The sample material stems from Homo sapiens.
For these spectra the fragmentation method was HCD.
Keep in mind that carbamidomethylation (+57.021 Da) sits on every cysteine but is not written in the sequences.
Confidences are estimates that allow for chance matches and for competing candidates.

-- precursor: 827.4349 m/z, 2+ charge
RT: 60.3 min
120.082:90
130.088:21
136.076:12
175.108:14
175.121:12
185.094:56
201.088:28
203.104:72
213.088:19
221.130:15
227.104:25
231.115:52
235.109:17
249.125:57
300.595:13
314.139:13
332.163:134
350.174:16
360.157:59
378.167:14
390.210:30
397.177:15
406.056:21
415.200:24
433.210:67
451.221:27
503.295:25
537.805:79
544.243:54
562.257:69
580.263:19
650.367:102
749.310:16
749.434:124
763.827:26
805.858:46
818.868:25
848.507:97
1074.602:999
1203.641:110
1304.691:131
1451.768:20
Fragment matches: 1074.602 y9, 332.163 b3-H2O, 1304.691 y11, 749.434 y6, 1203.641 y10, 650.367 y5, 848.507 y7, 120.082 imm. F, 537.805 y9^2, 203.104 b2, 562.257 b5-H2O, 433.210 b4-H2O, 360.157 int(FTE-H2O), 249.125 int(TF), 185.094 b2-H2O, 231.115 int(TF-H2O), 390.210 y3, 451.221 b4, 503.295 y4, 227.104 int(EP), 1451.768 y12, 580.263 b5, 350.174 b3, 221.130 int(TF-CO), 378.167 int(FTE), 175.108 a2, 175.121 y1
Shortlist:
* TTFTEPEVVFLQSR: 99%
Modifications: none
Elemental formula: C75H116N18O24
Theoretical neutral mass: 1652.8410 Da
Mass error: +8.6 ppm
Protein: Arf-GAP domain and FG repeat-containing protein 2 (AGFG2, O95081)
Position in protein: 89-102
Taxon: Homo sapiens
Stretches of unproven order: P6-E7, Q12-S13